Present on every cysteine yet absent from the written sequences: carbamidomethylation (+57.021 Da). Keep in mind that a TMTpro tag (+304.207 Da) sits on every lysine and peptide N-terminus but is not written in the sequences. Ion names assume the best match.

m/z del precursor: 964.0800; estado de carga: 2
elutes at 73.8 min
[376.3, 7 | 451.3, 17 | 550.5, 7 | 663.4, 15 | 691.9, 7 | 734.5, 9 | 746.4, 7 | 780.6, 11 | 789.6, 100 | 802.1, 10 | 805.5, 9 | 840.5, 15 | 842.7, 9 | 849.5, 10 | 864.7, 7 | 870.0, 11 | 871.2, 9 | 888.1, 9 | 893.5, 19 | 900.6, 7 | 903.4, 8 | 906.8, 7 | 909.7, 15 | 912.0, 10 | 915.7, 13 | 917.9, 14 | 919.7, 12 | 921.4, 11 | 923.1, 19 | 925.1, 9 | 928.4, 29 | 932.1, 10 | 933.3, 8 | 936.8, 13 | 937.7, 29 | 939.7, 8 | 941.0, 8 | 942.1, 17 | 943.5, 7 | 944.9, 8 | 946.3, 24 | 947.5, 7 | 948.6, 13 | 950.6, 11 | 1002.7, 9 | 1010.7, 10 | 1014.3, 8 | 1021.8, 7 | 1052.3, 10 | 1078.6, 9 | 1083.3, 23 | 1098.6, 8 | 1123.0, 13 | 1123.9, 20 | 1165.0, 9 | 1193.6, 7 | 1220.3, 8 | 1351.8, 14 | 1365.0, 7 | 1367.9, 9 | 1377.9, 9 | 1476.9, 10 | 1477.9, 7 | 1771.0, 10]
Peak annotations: 451.3 (y1) | 550.5 (y2) | 849.5 (y4) | 950.6 (y5) | 1021.8 (y6) | 1193.6 (y8) | 1351.8 (y10) | 376.3 (b1) | 734.5 (b5) | 805.5 (b6) | 1078.6 (b9) | 1377.9 (b11) | 1476.9 (b12) | 663.4 (b4 or y3) | 1477.9 (b12 M+1)
Putative peptide: ATVSAATATWLVK (firm)
Elemental formula: C76[13C]14H149N17[15N]4O24 | Calculated monoisotopic mass: 1926.1435 Da | Explained intensity: 18% | Cleavages seen: 9 of 12 | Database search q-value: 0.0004 | Protein's organism: Homo sapiens | Order not fixed by the main ion series: T2-V3, S4-A5, W10-L11

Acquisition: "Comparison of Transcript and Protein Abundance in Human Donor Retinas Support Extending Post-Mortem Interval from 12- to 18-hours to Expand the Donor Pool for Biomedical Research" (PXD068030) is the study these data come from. Species of origin: Homo sapiens. Sample conditions: material: retina (macular punch inferior to fovea); mixed in multiplex: post-mortem interval 12 h and 18 h, 7 donors; fraction: high pH fraction 34% acetonitrile. The digestion used trypsin. Acquired on Orbitrap Eclipse with CID. Fragment tolerance: 0.5 m/z.